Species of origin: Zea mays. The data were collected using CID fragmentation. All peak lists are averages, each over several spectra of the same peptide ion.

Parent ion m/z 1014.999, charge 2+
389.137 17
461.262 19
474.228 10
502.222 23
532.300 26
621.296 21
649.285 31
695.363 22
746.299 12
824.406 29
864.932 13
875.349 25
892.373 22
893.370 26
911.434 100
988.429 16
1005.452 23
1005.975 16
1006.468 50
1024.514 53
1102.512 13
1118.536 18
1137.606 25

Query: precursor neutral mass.
Using (m/z − 1.00728) × 2, the mass is 2027.983 Da.

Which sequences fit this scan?
WDSLFNELLSEYALSGGK (firm, 99%)

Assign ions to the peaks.
b3+: 389.137
y5+: 461.262
a4+: 474.228
b4+: 502.222
y6+: 532.300
a5+: 621.296
b5+: 649.285
y7+: 695.363
b6-NH3+: 746.299
y8+: 824.406
b7-NH3+: 875.349
b7+: 892.373
y9+: 911.434
b8-NH3+: 988.429
b8+: 1005.452
p-H2O++: 1005.975
p-NH3++: 1006.468
y10+: 1024.514
b9+: 1118.536
y11+: 1137.606

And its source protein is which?
3-hydroxyindolin-2-one monooxygenase (CYP71C1, Q43250), residues 273 to 290.